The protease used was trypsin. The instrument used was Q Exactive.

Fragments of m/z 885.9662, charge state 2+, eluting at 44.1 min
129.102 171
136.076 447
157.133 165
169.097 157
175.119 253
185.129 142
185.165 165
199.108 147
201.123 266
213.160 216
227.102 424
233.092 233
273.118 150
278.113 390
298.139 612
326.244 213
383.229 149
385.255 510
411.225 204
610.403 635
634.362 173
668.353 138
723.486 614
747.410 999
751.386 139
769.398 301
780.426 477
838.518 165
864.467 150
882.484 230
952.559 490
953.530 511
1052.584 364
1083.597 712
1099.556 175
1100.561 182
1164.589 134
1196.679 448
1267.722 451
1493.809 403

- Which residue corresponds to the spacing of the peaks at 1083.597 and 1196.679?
  gap=113.082; residue=leucine or isoleucine (L/I); residue mass=113.084

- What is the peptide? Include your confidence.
  1. YNPEALMNDLPKPLR (secure)

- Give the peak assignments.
  y1 175.119; y3 385.255; y5 610.403; y6 723.486; y7 838.518; y8 952.559; y9 1083.597; y10 1196.679; y11 1267.722; y11(2+) 634.362; y13 1493.809; y13(2+) 747.410; b2 278.113; int. AL-28 157.133; int. AL 185.129; int. PE-28 199.108; int. PE 227.102; int. PEA 298.139; int. PEAL 411.225; immonium Y 136.076